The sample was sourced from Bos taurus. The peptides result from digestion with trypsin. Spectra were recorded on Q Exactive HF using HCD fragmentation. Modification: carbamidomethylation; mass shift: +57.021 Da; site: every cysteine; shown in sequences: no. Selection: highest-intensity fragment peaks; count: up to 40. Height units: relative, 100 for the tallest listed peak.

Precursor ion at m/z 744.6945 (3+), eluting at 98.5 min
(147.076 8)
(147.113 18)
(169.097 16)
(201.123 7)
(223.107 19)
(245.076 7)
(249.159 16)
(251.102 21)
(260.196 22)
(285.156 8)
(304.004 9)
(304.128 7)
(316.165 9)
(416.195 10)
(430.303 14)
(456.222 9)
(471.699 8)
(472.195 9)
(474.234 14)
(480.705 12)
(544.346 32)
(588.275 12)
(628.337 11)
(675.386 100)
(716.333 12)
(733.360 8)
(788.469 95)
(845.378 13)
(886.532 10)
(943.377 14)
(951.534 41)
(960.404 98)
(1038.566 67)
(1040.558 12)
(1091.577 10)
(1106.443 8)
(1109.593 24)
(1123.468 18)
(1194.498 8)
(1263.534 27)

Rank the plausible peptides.
1) PAFGTNQEDYASYIMNGIIK: 0.99

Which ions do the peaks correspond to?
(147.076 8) n/a
(147.113 18) y1
(169.097 16) b2
(201.123 7) n/a
(223.107 19) internal SY-CO
(245.076 7) internal ED
(249.159 16) n/a
(251.102 21) internal SY
(260.196 22) y2
(285.156 8) internal NGI
(304.004 9) n/a
(304.128 7) n/a
(316.165 9) b3
(416.195 10) internal IMNG
(430.303 14) y4
(456.222 9) b5-H2O
(471.699 8) n/a
(472.195 9) n/a
(474.234 14) b5
(480.705 12) n/a
(544.346 32) y5
(588.275 12) b6
(628.337 11) n/a
(675.386 100) y6
(716.333 12) b7
(733.360 8) n/a
(788.469 95) y7
(845.378 13) b8
(886.532 10) n/a
(943.377 14) b9-NH3
(951.534 41) y8
(960.404 98) b9
(1038.566 67) y9
(1040.558 12) n/a
(1091.577 10) n/a
(1106.443 8) b10-NH3
(1109.593 24) y10
(1123.468 18) b10
(1194.498 8) b11
(1263.534 27) b12-H2O

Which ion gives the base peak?
m/z 675.386: y6, the last 6 residues (MNGIIK), charge 1+.